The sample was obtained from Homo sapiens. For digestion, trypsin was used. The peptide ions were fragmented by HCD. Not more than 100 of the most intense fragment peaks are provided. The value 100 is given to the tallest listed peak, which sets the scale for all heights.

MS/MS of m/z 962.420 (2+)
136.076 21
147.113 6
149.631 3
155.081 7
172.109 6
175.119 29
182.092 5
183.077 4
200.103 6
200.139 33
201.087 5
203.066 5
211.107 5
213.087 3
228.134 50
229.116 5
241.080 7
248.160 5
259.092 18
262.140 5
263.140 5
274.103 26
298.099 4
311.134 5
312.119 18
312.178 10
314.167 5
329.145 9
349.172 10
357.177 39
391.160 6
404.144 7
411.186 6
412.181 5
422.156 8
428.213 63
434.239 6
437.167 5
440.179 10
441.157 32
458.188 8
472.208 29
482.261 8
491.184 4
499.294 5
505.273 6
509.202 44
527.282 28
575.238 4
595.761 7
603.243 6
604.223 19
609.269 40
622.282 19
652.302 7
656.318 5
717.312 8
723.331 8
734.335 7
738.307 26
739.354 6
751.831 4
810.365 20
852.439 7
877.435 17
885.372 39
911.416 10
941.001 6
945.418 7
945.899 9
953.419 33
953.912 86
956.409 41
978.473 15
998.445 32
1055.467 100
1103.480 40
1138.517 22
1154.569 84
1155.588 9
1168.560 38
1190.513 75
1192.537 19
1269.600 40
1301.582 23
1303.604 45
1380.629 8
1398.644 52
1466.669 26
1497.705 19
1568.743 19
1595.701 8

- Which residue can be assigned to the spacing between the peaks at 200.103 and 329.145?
  That is a gap of 129.042, so it matches glutamate (E) (residue mass 129.043).

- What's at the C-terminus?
  Arginine, R.

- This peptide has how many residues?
  A total of 15 residues.

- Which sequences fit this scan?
  QAEEYLSFAFEHC[Carbamidomethyl]HR
Confidence: 90%

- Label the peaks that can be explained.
  136.08 [Y immonium]; 172.11 [a2]; 175.12 [y1]; 182.09 [b2-H2O]; 183.08 [b2-NH3]; 200.10 [b2]; 201.09 [int AE]; 241.08 [int EE-H2O]; 259.09 [int EE]; 298.10 [int HC[Carbamidomethyl]]; 311.13 [b3-H2O]; 312.12 [b3-NH3]; 312.18 [y2]; 329.15 [b3]; 404.14 [int EEY-H2O]; 422.16 [int EEY]; 440.18 [b4-H2O]; 441.16 [b4-NH3]; 458.19 [b4]; 472.21 [y3]; 595.76 [y9^2]; 603.24 [b5-H2O]; 604.22 [b5-NH3]; 609.27 [y4]; 652.30 [y10^2]; 717.31 [b6-NH3]; 734.34 [b6]; 738.31 [y5]; 885.37 [y6]; 953.42 [parent-H2O^2]; 953.91 [parent-NH3^2]; 956.41 [y7]; 1103.48 [y8]; 1190.51 [y9]; 1303.60 [y10]; 1466.67 [y11]; 1595.70 [y12]

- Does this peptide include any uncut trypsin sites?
  None.

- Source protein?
  PCI domain-containing protein 2 (PCID2, Q5JVF3), residues 228 to 242.

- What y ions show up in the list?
  y1, y2, y3, y4, y5, y6, y7, y8, y9, y10, y11 and y12.